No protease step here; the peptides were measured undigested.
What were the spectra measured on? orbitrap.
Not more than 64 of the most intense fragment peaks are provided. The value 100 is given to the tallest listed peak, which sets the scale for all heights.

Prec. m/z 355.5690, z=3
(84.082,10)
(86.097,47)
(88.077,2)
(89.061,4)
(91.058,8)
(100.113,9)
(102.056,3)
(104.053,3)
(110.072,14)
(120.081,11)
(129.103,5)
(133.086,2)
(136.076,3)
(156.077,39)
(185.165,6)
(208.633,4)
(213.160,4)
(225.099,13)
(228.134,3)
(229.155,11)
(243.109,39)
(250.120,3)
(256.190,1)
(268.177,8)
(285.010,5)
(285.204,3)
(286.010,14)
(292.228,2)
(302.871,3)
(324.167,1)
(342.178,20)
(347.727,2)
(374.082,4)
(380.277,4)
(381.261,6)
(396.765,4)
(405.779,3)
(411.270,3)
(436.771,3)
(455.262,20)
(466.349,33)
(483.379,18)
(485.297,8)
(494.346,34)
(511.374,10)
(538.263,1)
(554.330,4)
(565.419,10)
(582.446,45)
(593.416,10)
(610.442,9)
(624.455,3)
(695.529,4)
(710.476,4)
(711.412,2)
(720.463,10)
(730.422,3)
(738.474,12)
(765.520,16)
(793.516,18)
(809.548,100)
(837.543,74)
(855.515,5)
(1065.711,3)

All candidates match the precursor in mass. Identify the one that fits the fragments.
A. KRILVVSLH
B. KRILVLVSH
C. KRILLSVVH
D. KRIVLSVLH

B

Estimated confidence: 99%
Fragment assignments:
84.082,immonium K-NH3
86.097,immonium L/I
110.072,immonium H
156.077,y1
225.099,y2-H2O
228.134,y4++
243.109,y2
256.190,b4++
268.177,b2-NH3
285.204,b2
324.167,y3-H2O
342.178,y3
380.277,b3-H2O
381.261,b3-NH3
455.262,y4
483.379,a4
494.346,b4-NH3
511.374,b4
554.330,y5
582.446,a5
593.416,b5-NH3
610.442,b5